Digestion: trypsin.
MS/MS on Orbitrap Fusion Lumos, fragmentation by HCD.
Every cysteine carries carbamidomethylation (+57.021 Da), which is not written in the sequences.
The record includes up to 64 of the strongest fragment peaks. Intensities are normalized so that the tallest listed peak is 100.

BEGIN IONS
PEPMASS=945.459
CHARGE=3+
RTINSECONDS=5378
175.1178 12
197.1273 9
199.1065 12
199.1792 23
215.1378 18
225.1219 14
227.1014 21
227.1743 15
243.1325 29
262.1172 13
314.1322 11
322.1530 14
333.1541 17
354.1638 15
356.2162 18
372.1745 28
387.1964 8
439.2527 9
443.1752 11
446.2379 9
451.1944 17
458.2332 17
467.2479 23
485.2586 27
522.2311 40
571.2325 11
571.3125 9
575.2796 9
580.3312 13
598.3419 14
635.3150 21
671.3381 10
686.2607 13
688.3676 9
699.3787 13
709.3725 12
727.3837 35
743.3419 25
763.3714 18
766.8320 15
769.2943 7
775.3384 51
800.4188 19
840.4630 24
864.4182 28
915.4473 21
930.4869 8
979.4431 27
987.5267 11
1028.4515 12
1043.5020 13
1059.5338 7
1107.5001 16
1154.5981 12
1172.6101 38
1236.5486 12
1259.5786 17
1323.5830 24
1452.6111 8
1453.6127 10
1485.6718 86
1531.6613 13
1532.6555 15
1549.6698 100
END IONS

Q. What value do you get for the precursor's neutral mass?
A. 2833.355 Da [(m/z − 1.00728) × 3].

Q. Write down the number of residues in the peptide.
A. 24 residues in total.

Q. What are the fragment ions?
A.
1549.6698: y13+
1485.6718: y13-CH4SO+
775.3384: y13++
522.2311: y4+
1172.6101: b10+
727.3837: b6+
243.1325: b2+
864.4182: y7+
372.1745: b3+
979.4431: y8+
485.2586: b4+
743.3419: y13-CH4SO++
1323.5830: y11+
840.4630: b7+
467.2479: b4-H2O+
199.1792: internal LL-CO
227.1014: internal PE
635.3150: y5+
915.4473: y8-CH4SO+
800.4188: y7-CH4SO+
356.2162: internal LEL
215.1378: a2+
763.3714: y6+
451.1944: y3+
333.1541: internal FNA
458.2332: y4-CH4SO+
1259.5786: y11-CH4SO+
1107.5001: y9+
227.1743: internal LL
766.8320: y13-NH3++
1532.6555: y13-NH3+
354.1638: b3-H2O+
225.1219: b2-H2O+
598.3419: b5+
322.1530: y2+
580.3312: b5-H2O+
262.1172: internal FN
686.2607: internal PESEQD
1531.6613: y13-H2O+
699.3787: y6-CH4SO+
1043.5020: y9-CH4SO+
1236.5486: y10+
175.1178: y1+
199.1065: internal PE-CO
1154.5981: b10-H2O+
709.3725: b6-H2O+
571.2325: internal PESEQ
987.5267: b8+
314.1322: internal PES
443.1752: internal PESE
1453.6127: y12+ iso1
446.2379: internal LFNA
571.3125: y5-CH4SO+
387.1964: y3-CH4SO+
1452.6111: y12+

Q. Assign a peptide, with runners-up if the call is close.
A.
1. ELELLELFNALPESEQDTQLAEM[Oxidation]R	almost certain

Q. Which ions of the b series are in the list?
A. b2, b3, b4, b5, b6, b7, b8 and b10.